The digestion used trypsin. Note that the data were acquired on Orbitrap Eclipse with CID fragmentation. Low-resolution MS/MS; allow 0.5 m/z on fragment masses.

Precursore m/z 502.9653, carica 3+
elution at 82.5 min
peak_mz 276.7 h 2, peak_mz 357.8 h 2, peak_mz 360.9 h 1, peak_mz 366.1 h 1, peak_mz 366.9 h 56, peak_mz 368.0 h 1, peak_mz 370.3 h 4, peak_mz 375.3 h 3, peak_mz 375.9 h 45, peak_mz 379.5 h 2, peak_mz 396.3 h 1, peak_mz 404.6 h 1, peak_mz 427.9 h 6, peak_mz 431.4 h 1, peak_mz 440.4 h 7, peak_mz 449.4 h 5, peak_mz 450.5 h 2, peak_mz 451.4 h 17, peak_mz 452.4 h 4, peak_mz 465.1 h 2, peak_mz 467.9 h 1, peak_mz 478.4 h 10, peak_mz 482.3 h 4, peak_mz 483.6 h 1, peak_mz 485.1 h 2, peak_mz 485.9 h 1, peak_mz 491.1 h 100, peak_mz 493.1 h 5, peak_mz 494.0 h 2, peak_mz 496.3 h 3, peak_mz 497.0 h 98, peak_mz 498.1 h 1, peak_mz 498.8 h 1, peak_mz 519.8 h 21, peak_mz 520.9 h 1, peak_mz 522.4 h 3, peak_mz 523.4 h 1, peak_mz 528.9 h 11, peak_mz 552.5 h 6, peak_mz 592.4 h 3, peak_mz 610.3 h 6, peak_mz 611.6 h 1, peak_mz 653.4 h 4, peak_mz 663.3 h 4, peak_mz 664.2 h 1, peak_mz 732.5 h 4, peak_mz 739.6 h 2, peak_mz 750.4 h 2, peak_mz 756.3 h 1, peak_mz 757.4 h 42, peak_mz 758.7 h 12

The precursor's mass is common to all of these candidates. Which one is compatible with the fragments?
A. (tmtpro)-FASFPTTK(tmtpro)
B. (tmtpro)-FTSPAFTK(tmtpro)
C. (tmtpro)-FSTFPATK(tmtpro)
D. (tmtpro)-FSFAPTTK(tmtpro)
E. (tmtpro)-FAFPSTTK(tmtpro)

Option A.

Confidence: near certain, 99%
Ions assigned:
276.7,y_2^2
366.9,y_4-H2O^2
375.9,y_4^2
427.9,b_5^2
449.4,y_5^2
451.4,y_1
478.4,b_6^2
493.1,y_6^2
497.0,p-H2O^3
552.5,y_2
592.4,b_3-H2O
610.3,b_3
653.4,y_3
732.5,y_4-H2O
757.4,b_4